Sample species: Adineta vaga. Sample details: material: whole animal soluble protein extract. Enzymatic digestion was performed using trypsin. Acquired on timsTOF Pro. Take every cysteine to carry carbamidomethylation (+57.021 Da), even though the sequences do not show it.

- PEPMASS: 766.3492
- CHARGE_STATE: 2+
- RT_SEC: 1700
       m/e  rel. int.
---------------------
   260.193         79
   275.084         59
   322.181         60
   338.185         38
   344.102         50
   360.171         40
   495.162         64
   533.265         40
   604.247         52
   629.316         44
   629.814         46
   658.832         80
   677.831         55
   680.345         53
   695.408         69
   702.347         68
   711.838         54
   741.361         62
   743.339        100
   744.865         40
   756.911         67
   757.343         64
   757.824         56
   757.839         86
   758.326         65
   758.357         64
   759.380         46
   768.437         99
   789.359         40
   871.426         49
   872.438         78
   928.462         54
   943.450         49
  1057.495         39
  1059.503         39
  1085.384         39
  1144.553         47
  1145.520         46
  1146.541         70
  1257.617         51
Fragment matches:
y2 +FR	322.18
y5 +EYE	743.34
y6 +K	871.43
y7 +G	928.46
y8 +E	1057.50
y10 +LS	1257.62
y10^2	629.32
b3 +CGG	275.08
b6 +LSE	604.25
b8 +GK	789.36
y12-NH3^2	677.83
p-H2O^2	757.34
p-NH3^2	757.84
y10^2 M+1	629.81
Interpretation: CGGLSEGKEYEFR
Confidence: 0.98
Lower-ranked matches: -
PTMs: only the fixed ones
Theoretical neutral mass: 1530.6773 Da
Explained intensity: 35%
Measured neutral mass: 1530.684 Da
Termini: one end was not made by the enzyme
Order not shown by the fragments: C1-G3, L4-S5, E9-E11, F12-R13